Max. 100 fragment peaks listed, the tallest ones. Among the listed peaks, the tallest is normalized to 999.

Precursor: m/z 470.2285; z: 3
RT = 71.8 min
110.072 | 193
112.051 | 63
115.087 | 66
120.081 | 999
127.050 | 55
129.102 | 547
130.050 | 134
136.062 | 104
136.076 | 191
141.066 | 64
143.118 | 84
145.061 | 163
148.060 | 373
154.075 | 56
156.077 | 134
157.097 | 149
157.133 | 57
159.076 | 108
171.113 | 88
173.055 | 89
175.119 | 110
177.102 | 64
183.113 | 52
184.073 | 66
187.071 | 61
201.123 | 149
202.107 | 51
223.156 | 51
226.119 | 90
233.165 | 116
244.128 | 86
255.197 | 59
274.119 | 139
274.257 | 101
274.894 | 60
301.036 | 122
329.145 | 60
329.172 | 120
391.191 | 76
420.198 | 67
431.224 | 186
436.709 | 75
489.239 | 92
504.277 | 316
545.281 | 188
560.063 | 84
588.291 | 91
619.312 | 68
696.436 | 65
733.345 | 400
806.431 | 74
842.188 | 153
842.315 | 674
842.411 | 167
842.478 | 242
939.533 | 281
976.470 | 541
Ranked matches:
1. DGFIDKNDLRDT, 99%
Modifications: none
Intensity explained: 34%
Organism: Homo sapiens
Measured neutral mass: 1407.664 Da
Ions assigned:
ion	m/z
imm(F)	120.081
y8	976.470
y6	733.345
y4	504.277
y9++	545.281
y7++	431.224
a2	145.061
b2	173.055
y4-NH3++	244.128
y3	391.191
y5	619.312

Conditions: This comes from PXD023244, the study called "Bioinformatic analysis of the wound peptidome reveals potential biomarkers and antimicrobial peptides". organism=Homo sapiens. The sample: material: wound fluid; method: Q Exactive HF-X, label free, data-dependent acquisition. Measurement was carried out with no protease digestion.